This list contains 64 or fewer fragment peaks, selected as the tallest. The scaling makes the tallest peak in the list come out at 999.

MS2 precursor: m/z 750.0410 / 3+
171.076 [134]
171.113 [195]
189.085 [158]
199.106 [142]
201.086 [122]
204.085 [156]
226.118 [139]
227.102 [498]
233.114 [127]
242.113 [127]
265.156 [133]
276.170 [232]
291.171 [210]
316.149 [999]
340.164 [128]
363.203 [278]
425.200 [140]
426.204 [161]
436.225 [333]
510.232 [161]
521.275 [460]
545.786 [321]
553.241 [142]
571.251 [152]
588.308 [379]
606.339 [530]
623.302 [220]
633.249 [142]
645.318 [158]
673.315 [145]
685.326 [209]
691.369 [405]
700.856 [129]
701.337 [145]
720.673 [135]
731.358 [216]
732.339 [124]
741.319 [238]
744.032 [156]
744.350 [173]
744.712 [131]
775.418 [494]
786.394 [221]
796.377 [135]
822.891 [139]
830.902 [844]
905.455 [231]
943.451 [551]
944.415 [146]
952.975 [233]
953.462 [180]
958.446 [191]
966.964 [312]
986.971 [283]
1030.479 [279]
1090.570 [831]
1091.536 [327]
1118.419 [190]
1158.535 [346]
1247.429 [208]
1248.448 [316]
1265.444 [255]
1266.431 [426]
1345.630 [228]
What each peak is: 171.113 is internal LG, 201.086 is y2-H2O+, 226.118 is internal QP, 227.102 is y4++, 242.113 is internal SPG, 276.170 is b2+, 316.149 is y3+, 340.164 is internal QPN, 363.203 is b3+, 510.232 is y5+, 545.786 is y10++, 571.251 is b13-NH3++, 588.308 is b6+, 623.302 is y6+, 673.315 is y13-NH3++, 685.326 is b15++, 744.032 is p-H2O+++, 744.350 is p-NH3+++, 830.902 is y17++, 943.451 is b11+, 958.446 is b20-NH3++, 966.964 is b20++, 986.971 is y21++, 1030.479 is b12+, 1090.570 is y10+, 1158.535 is b13+, 1345.630 is y13-NH3+
Candidates, best first: {"KFSPGAPGGSGSQPNQKLGHPEA": 0.99}
Modifications: none
Formula: C97H150N30O32
Error: -0.9 ppm
Matched intensity: 51%
Backbone bonds with an ion: 11 of 22
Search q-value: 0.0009
Protein match: Zyxin (ZYX, Q15942)
Residues: 279-301
Organism: Homo sapiens
Precursor neutral mass: 2247.101 Da

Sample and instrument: Species sampled: Homo sapiens. Experimental condition: material: blood serum; clinical group: healthy; extract: endogenous peptides (below 10 kDa ultrafiltrate, C18 desalted). Protease treatment was omitted before the peptides were measured. What were the spectra measured on? Q Exactive HF.